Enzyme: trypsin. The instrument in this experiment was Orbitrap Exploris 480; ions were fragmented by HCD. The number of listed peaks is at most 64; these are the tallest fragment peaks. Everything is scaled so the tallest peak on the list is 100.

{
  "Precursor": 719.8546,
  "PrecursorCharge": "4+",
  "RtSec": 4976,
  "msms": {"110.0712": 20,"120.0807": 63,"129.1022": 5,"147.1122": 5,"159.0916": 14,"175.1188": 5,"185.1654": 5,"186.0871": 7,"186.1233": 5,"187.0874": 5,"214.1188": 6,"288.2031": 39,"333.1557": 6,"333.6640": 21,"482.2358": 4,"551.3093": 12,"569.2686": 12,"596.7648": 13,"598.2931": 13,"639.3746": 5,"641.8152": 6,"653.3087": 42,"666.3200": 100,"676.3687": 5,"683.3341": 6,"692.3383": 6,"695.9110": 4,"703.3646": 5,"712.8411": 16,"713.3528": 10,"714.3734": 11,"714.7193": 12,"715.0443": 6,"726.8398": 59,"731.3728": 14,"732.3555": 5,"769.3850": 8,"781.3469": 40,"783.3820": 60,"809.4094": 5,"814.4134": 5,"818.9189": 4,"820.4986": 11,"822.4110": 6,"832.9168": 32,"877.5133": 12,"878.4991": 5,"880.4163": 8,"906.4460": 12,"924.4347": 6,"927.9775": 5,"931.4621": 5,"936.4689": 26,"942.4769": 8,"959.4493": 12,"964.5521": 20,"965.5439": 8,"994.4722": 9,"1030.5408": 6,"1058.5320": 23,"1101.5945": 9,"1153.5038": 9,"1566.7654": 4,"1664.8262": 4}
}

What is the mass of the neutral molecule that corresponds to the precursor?
The neutral mass is 2875.389 Da, from (m/z − 1.00728) × 4.

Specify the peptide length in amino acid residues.
The peptide is 25 residues long.

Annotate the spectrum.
{"y1": 175.12, "y4": 482.24, "y5": 569.27, "y6": 666.32, "y6^2+": 333.66, "y7": 781.35, "y8": 880.42, "b10^2+": 596.76, "b11^2+": 653.31, "b12^2+": 726.84, "b13^2+": 783.38, "b14": 1664.83, "b14^2+": 832.92, "b15^2+": 906.45, "AN internal": 186.09, "NV-28 internal": 186.12, "NV internal": 214.12, "FAN internal": 333.16, "imm. H": 110.07, "imm. F": 120.08, "imm. W": 159.09}

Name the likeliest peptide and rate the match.
MWISHAEHAELFLVFANVDPSSGYR, 0.99

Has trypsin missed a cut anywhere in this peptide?
None were missed.